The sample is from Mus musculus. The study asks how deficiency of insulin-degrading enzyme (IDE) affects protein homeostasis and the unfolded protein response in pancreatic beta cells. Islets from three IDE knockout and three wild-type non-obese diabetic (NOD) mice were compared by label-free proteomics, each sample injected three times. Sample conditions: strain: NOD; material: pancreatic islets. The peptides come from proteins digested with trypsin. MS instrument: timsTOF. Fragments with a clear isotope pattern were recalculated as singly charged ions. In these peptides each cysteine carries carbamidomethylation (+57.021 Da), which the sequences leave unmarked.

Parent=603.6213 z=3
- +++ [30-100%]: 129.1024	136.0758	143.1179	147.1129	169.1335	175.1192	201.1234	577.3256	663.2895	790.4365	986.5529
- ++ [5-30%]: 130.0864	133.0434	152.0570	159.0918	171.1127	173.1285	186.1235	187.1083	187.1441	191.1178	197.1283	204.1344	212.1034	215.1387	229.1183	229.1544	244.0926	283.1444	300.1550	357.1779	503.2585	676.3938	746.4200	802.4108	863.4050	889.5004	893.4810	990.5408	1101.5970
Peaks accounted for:
147.11	y1
204.13	y2
503.26	y5
663.29	y6
863.41	y8
129.10	y1-H2O
130.09	y1-NH3
186.12	y2-H2O
187.11	y2-NH3
283.14	a2
133.04	immonium C(cam)
136.08	immonium Y
Matches:
  YFHHFTLSLCGNQGK, 90%
PTMs: only the fixed ones
Calculated monoisotopic mass: 1807.8464 Da
Mass error: -2.4 ppm
Share of listed intensity explained: 35%
Bond coverage: 5 of 14
Organism: Mus musculus